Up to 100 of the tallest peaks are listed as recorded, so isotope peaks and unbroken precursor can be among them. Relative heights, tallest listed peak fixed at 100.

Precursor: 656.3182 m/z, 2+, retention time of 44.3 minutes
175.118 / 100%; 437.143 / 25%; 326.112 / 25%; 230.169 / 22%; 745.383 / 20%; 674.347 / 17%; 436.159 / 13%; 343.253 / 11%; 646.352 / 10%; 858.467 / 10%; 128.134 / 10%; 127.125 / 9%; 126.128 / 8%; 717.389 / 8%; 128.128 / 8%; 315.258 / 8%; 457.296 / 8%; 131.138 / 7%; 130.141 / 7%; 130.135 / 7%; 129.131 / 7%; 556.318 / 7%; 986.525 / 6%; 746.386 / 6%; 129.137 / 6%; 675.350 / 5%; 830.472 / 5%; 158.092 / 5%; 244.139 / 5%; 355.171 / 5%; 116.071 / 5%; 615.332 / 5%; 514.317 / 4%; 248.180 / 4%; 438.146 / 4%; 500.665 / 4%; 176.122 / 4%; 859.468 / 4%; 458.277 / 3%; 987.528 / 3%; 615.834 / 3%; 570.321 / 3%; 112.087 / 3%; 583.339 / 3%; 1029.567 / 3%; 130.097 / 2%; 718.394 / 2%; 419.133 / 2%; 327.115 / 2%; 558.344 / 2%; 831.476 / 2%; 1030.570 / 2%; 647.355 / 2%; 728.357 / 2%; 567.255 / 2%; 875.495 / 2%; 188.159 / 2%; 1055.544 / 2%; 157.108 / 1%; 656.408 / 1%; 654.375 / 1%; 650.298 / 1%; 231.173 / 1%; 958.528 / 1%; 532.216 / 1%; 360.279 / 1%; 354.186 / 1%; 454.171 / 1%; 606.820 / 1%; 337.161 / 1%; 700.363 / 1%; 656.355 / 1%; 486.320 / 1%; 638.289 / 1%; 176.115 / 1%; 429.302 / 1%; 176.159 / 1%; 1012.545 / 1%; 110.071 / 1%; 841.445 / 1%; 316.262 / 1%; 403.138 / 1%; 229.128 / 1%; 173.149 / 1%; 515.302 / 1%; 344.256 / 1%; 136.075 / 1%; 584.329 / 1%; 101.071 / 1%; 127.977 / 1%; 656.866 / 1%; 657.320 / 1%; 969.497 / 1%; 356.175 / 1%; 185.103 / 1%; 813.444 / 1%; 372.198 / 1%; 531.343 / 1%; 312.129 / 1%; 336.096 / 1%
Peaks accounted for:
imm. Q 101.071
imm. R-NH3 112.087
tag reporter 126.128
tag reporter 127.125
tag reporter 128.128
tag reporter 128.134
tag reporter 129.131
tag reporter 129.137
tag reporter 130.135
tag reporter 130.141
tag reporter 131.138
y1-H2O+ 157.108
y1-NH3+ 158.092
y1+ 175.118
y1+ 13C 176.122
whole tag 230.169
whole tag 13C 231.173
a1+ 315.258
a1+ 13C 316.262
y2+ 326.112
y2+ 13C 327.115
b1+ 343.253
b1+ 13C 344.256
NGC(+57.02)A internal 403.138
a2+ 429.302
y3-H2O+ 436.159
y3-NH3+ 437.143
y3-NH3+ 13C 438.146
y3+ 454.171
b2+ 457.296
a3+ 486.320
b3+ 514.317
y4+ 567.255
y5+ 638.289
a4+ 646.352
a4+ 13C 647.355
b4+ 674.347
b4+ 13C 675.350
a5+ 717.389
a5+ 13C 718.394
b5-NH3+ 728.357
b5+ 745.383
b5+ 13C 746.386
a6+ 830.472
a6+ 13C 831.476
b6-NH3+ 841.445
b6+ 858.467
b6+ 13C 859.468
a7+ 958.528
b7-NH3+ 969.497
b7+ 986.525
b7+ 13C 987.528
Peptide call: (+229.16)-INGC(+57.02)AIQC(+47.98)R
P(correct): 90%
Other possibilities: none in contention
Mods: a TMT 6/10/11-plex tag on the N-terminus, carbamidomethylation on C4 and trioxidation on C8
Formula: C48[13C]4H91N16[15N]O18S2
Calculated monoisotopic mass: 1310.6274 Da
Mass error: -4.2 ppm
Explained intensity: 82%
Backbone bonds with an ion: 8 of 8
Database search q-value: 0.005
Neutral mass: 1310.622 Da
Residues the ladder does not order: none

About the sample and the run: Source organism: Mus musculus. The sample: material: CD4+ T cell blasts; extract: streptavidin affinity purification; mixed: p110δ-AviTag vs control pull-down, unstimulated vs TCR-stimulated. The protein sample was treated with trypsin for digestion. For these measurements the instrument was Q Exactive Plus and fragmentation was done by HCD.